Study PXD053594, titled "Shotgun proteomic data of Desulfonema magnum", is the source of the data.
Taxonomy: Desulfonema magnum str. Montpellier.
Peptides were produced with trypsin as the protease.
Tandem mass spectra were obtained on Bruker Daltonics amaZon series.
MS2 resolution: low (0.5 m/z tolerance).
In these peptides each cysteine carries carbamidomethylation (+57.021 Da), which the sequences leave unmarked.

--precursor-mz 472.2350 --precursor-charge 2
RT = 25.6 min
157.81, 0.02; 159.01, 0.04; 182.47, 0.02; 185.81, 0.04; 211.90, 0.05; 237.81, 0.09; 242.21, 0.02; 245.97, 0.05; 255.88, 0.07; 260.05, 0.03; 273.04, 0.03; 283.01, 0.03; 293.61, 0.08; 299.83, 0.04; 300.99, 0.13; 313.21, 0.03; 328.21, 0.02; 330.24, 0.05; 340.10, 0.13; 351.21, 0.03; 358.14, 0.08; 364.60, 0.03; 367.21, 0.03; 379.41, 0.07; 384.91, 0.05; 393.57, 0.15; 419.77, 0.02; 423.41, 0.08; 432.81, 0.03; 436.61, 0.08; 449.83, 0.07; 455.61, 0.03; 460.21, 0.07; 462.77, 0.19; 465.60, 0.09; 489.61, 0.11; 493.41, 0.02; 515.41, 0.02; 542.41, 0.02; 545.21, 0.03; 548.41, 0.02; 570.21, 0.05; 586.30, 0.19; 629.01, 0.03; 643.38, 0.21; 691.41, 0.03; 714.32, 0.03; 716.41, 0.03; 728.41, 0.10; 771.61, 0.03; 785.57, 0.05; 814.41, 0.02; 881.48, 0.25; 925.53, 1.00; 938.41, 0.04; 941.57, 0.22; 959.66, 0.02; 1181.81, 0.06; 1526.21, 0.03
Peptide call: GTAAGPDNLK
ID confidence: 99%
Mods: none
Mass error: -22.9 ppm
Intensity explained: 29%
Source protein: Adenylosuccinate synthetase (purA, A0A975BJN6)
Location: 89-98
Residues whose order the peaks leave open: G1-T2, P6-D7, L9-K10
Interpreted peaks:
b2+	159.01
b3-H2O+	211.90
y2-H2O+	242.21
y2+	260.05
a4+	273.04
b4-H2O+	283.01
y5++	293.61
b4+	300.99
a5+	330.24
b5-H2O+	340.10
b5+	358.14
y8++	393.57
b7+	570.21
y5+	586.30
y6+	643.38
y7+	714.32
y8+	785.57